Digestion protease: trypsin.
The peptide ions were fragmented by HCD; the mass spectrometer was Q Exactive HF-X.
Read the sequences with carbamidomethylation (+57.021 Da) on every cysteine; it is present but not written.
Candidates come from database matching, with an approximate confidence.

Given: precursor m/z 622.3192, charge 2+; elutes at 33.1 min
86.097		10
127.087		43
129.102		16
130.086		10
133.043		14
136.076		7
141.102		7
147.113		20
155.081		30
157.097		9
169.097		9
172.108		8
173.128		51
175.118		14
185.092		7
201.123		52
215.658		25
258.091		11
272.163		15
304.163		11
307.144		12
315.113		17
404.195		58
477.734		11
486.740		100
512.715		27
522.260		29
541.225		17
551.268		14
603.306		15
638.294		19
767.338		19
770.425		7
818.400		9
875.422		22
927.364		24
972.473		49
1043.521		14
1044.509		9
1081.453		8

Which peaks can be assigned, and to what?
{"86.097": "imm. L/I", "127.087": "internal PG-CO", "141.102": "internal AP-CO", "155.081": "internal PG", "169.097": "internal AP", "173.128": "a2", "175.118": "y1", "201.123": "b2", "272.163": "b3", "304.163": "y2", "477.734": "y9-H2O++", "486.740": "y9++", "522.260": "y10++", "603.306": "y5", "818.400": "y7", "875.422": "y8", "972.473": "y9", "1043.521": "y10"}

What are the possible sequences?
TVAPGSQGIEER, probability 99%

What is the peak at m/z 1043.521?
m/z: 1043.521 | Ion: y10 | Description: the last 10 residues (APGSQGIEER), charge 1+

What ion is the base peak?
Ion y9++ is the peak at m/z 486.740: the last 9 residues (PGSQGIEER), charge 2+.